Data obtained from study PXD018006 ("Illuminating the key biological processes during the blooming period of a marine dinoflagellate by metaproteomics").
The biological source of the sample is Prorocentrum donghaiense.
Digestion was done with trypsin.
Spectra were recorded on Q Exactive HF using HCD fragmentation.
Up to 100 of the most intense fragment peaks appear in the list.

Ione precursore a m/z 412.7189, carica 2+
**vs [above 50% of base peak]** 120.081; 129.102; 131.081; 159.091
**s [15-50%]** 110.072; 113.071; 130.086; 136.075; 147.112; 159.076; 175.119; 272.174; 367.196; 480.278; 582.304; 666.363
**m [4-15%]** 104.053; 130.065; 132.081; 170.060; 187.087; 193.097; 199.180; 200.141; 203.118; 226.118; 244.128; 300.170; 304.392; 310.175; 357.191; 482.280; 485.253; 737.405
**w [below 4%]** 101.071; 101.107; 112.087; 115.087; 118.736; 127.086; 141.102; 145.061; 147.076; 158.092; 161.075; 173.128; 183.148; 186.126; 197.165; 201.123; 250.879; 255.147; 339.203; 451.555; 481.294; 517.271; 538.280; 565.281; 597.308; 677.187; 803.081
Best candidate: SAWIGYK, 99%
Mods: none
Chemical formula: C40H57N9O10
Monoisotopic mass: 823.4228 Da
Precursor mass error: +0.5 ppm
Matched intensity: 60%
Backbone bonds with an ion: 6 of 6
Neutral mass: 823.423 Da
Assigned peaks:
- a2, 131.081
- Imm-W, 159.091
- y1-H2O, 129.102
- y1, 147.112
- Imm-Y, 136.075
- y3, 367.196
- y1-NH3, 130.086
- b2, 159.076
- y5, 666.363
- y4, 480.278
- internal WI-CO, 272.174
- y2, 310.175
- y6, 737.405
- internal WIG, 357.191
- internal WI, 300.170
- Imm-K, 101.107